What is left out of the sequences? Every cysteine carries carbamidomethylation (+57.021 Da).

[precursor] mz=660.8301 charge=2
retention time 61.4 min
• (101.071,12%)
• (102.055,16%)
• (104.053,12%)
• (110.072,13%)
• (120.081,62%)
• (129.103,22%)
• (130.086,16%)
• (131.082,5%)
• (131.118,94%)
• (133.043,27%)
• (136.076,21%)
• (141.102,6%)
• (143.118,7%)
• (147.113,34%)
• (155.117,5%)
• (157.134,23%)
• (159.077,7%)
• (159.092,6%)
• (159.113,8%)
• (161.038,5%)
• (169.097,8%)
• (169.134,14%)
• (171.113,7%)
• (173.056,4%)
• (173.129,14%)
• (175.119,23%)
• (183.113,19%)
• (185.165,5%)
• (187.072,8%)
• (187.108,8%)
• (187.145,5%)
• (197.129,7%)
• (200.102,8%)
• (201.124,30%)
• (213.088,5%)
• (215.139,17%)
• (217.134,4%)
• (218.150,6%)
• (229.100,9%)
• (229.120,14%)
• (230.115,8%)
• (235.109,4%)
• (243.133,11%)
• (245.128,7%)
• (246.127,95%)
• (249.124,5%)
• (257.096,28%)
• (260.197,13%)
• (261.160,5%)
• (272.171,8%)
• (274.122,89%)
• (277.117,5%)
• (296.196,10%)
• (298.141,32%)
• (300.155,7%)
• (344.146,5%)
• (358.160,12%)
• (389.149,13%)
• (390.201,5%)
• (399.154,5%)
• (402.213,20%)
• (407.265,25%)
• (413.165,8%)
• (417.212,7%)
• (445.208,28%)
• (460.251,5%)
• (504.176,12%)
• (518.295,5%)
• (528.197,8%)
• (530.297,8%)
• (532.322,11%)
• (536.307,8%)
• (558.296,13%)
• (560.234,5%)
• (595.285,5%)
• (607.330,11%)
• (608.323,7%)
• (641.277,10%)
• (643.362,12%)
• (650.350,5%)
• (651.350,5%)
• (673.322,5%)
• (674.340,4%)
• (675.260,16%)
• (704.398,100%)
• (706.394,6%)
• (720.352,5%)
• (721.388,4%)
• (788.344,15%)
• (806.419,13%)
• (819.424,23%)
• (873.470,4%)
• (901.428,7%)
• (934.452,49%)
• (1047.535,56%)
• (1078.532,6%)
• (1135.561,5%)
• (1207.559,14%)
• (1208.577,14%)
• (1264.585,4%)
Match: ICLDDPAEFLK
ID confidence: 99%
Mods: only the fixed ones | Calculated monoisotopic mass: 1319.6431 Da | Precursor mass error: +1.9 ppm | Share of listed intensity explained: 50% | Bonds covered: 9 of 10 | Precursor neutral mass: 1319.646 Da | Residues whose order the peaks leave open: P6-A7
Peak annotations: immonium E 102.06; immonium F 120.08; y(1)-H2O 129.10; y(1)-NH3 130.09; immonium C(cam) 133.04; y(1) 147.11; a(2) 246.13; y(2) 260.20; b(2) 274.12; PAE internal 298.14; LDD internal 344.15; CLD internal 389.15; DDPA internal 399.15; y(3) 407.27; DPAE internal 413.17; PAEF internal 445.21; CLDD internal 504.18; y(4)-H2O 518.30; y(4) 536.31; PAEFL internal 558.30; y(10)-H2O++ 595.29; y(6) 704.40; y(7) 819.42; y(8) 934.45; y(9) 1047.54; y(10) 1207.56
Probable co-eluting peptide: IEDLEAFLNEK, 2+, precursor 660.84. Ions: b(2) 243.13; b(3) 358.16; y(3) 390.20; y(5) 650.35; y(6) 721.39

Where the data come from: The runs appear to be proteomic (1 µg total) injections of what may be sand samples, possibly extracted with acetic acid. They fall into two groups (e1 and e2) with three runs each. Protein digestion was performed with trypsin. The technique used to fragment the peptides was HCD.